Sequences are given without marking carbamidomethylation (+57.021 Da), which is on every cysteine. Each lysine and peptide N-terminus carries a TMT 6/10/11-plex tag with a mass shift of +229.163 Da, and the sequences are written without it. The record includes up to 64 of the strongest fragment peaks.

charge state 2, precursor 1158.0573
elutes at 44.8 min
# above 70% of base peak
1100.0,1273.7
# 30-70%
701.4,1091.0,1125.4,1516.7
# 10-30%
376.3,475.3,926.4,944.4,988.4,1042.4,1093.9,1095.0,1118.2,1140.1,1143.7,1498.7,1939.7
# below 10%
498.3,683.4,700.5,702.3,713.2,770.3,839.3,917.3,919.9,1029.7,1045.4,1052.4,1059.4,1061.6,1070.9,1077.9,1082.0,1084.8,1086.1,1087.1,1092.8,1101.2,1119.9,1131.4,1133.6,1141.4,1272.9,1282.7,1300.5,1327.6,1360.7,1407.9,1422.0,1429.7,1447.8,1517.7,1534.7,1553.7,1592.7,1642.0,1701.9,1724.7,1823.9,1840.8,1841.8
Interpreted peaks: y1 at 376.3 | y2 at 475.3 | b2 at 498.3 | y4-H2O at 683.4 | y4 at 701.4 | y4 M+1 at 702.3 | b5 at 713.2 | b6 at 770.3 | b7 at 917.3 | y7-H3PO4 at 944.4 | b8 at 988.4 | y7 at 1042.4 | b9 at 1045.4 | y8-H3PO4 at 1059.4 | b11 at 1273.7 | y11-H3PO4 at 1300.5 | y10 at 1327.6 | b12 at 1360.7 | b13-H2O at 1429.7 | b14-H3PO4 at 1516.7 | b14-H3PO4 M+1 at 1517.7 | b16 at 1840.8 | b17 at 1939.7
Match: MHGGTGFAGIDSSS[+79.9663]PEVK - 90%; else MHGGTGFAGIDSS[+79.9663]SPEVK - 5%
PTMs: phosphorylation on S14 | Elemental formula: C91[13C]8H158N23[15N]2O34PS | Theoretical neutral mass: 2314.1070 Da | Matched intensity: 43% | Protein: Poly(rC)-binding protein 1 (PCBP1, Q15365) | Residues: 251-268 | Protein's organism: Homo sapiens | Precursor neutral mass: 2314.100 Da | Termini: one end was not made by the enzyme | Residues the ladder does not order: M1-H2, G3-T5, I10-D11, S13-S14, P15-E16

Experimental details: The material is from Homo sapiens. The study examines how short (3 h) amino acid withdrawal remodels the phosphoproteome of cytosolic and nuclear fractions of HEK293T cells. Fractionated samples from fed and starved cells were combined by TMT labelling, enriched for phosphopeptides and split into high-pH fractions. Proteins were cut into peptides with trypsin. Peptides were fragmented with CID and the spectra were recorded on Orbitrap Fusion Lumos. The fragment scans are low resolution (about ±0.5 m/z).